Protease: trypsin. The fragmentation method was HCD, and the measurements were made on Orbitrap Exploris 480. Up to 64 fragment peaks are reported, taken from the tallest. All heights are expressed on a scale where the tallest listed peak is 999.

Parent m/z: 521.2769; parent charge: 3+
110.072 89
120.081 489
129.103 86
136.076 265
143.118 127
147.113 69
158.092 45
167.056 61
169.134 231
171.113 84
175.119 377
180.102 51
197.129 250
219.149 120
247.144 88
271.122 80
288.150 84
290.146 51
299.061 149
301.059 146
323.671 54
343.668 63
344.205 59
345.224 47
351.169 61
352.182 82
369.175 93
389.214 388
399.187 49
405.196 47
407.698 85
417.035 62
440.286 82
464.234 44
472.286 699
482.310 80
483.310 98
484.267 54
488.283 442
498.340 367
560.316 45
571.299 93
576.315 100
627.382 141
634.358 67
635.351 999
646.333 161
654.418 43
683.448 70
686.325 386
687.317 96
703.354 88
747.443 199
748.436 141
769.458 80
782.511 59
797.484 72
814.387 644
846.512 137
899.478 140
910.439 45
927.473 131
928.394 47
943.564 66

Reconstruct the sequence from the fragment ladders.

The neutral mass calculated from the precursor m/z 521.2769 and charge 3+ is 1560.809 Da.

y ions in order from the C-terminus, measured from water plus a proton (19.018):
y1 175.119: +156.101 = R
y2 290.146: +115.027 = D
y3 389.214: +99.068 = V
y4 488.283: +99.069 = V
y5 635.351: +147.068 = F
y6 748.436: +113.085 = L/I
From the last y ion up to MH+: 813.38 = a gap, left open

b-ion ladder, read starting at the N-terminus, from a single proton (1.007):
b2 288.150: +287.143 = a mass that would fit M + R, or T + W
b4 484.267: +196.117 = a mass that would fit P + V
b5 571.299: +87.032 = S
b6 686.325: +115.026 = D
b7 814.387: +128.062 = Q
b8 927.473: +113.086 = L/I

That gives [gap 287.143][gap 196.117]SDQLFVVDR; these steps do not settle the rest. L = Leu or Ile.

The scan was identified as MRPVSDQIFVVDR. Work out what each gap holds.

287.143 = MR (calculated 287.142)
196.117 = PV (calculated 196.121)
Total: 1560.808 Da calculated, 1560.809 Da from the precursor.

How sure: 0.99
Annotated peaks:
y5	635.351
b7	814.387
Imm-F	120.081
y4	488.283
y3	389.214
b6	686.325
y1	175.119
internal PV	197.129
internal PV-CO	169.134
y6	748.436
a8	899.478
b8	927.473
internal FV-CO	219.149
b5	571.299
internal FV	247.144
b7^2	407.698
b2	288.150
b2-NH3	271.122
b6^2	343.668
b4	484.267
y2	290.146
b7-NH3^2	399.187
b8-NH3	910.439
y1-NH3	158.092
b8^2	464.234